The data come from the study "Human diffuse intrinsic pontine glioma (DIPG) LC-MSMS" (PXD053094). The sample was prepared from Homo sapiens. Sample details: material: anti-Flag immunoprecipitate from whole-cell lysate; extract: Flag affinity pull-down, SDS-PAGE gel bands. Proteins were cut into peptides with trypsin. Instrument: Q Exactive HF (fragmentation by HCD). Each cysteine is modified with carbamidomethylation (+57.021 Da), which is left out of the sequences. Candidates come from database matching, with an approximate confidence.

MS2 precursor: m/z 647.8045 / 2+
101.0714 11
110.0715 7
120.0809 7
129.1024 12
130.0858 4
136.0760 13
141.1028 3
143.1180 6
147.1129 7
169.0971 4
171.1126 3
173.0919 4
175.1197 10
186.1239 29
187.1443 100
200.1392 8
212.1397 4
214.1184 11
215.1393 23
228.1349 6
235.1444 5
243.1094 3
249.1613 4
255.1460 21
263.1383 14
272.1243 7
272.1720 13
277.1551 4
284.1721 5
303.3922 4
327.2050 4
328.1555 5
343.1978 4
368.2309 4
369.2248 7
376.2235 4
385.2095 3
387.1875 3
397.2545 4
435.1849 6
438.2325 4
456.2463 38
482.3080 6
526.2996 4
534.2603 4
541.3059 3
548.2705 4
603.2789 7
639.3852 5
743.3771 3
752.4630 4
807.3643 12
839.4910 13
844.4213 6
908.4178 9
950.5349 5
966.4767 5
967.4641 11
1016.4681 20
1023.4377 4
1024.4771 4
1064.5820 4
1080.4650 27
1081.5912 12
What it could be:
* TLGDTGFM[+15.9949]PPDK (almost certain)
Molecular formula: C56H87N13O20S; Error: +2.6 ppm; Explained intensity: 48%; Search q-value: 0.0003; Protein's organism: Homo sapiens; Neutral mass: 1293.594 Da; Order not fixed by the main ion series: T1-L2, G6-F7, P9-D11
Annotation: imm F (120.0809), y1-H2O (129.1024), y1-NH3 (130.0858), LG-CO internal (143.1180), y1 (147.1129), LG internal (171.1126), a2 (187.1443), b2 (215.1393), b4 (387.1875), y4-H2O (438.2325), y4 (456.2463), y5 (603.2789), y7-CH4SO (743.3771), y7 (807.3643), y8-CH4SO (844.4213), y8 (908.4178), y10-CH4SO (1016.4681), y9 (1023.4377), y10 (1080.4650)